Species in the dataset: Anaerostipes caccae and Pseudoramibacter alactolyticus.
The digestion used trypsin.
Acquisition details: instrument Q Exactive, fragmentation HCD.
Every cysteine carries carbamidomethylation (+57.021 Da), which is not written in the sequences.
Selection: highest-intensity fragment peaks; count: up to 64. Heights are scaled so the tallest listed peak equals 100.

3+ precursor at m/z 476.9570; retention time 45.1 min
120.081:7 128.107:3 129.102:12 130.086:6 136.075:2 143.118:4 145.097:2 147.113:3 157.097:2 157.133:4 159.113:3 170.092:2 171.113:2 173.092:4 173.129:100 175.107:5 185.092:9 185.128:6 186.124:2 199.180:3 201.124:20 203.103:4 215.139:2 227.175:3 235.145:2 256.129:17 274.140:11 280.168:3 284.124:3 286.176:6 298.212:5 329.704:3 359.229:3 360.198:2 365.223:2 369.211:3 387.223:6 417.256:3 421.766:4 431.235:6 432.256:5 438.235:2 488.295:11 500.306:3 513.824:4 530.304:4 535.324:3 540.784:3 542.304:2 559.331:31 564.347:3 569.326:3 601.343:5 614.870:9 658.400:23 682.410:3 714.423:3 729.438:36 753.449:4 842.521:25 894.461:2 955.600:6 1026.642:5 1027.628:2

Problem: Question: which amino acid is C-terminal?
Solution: Lysine, written K.

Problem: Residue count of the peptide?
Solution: It has 14 residues.

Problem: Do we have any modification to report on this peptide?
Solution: None to report.

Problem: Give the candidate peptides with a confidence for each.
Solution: SLTTALLAVAANRK, confident, 99%

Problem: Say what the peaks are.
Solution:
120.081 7 none
128.107 3 none
129.102 12 y1-H2O+
130.086 6 y1-NH3+
136.075 2 none
143.118 4 internal AV-CO
145.097 2 internal TA-CO
147.113 3 y1+
157.097 2 none
157.133 4 internal AL-CO
159.113 3 none
170.092 2 none
171.113 2 internal AV
173.092 4 internal TA
173.129 100 a2+
175.107 5 internal TT-CO
185.092 9 internal TT-H2O
185.128 6 internal AL
186.124 2 none
199.180 3 internal LL-CO
201.124 20 b2+
203.103 4 internal TT
215.139 2 internal LT
227.175 3 internal LL
235.145 2 none
256.129 17 internal TTA-H2O
274.140 11 internal TTA
280.168 3 y5++
284.124 3 none
286.176 6 internal TAL
298.212 5 internal ALL
329.704 3 y6++
359.229 3 none
360.198 2 none
365.223 2 y7++
369.211 3 none
387.223 6 internal LTTA
417.256 3 y3+
421.766 4 y8++
431.235 6 none
432.256 5 none
438.235 2 none
488.295 11 y4+
500.306 3 none
513.824 4 y10++
530.304 4 none
535.324 3 none
540.784 3 none
542.304 2 y5-NH3+
559.331 31 y5+
564.347 3 y11++
569.326 3 b6-H2O+
601.343 5 none
614.870 9 y12++
658.400 23 y6+
682.410 3 b7-H2O+
714.423 3 none
729.438 36 y7+
753.449 4 b8-H2O+
842.521 25 y8+
894.461 2 none
955.600 6 y9+
1026.642 5 y10+
1027.628 2 none

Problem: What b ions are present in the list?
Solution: b2.

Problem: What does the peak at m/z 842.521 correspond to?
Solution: Ion: y8+. m/z: 842.521. Corresponds to the last 8 residues (LAVAANRK), charge 1+.

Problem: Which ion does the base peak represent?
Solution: The peak at m/z 173.129 is the ion a2+, which here means the first 2 residues (SL), charge 1+, minus CO.

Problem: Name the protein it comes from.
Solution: Iron-sulfur cluster carrier protein (ANACAC_00821, B0MB94, Anaerostipes caccae), residues 26 to 39.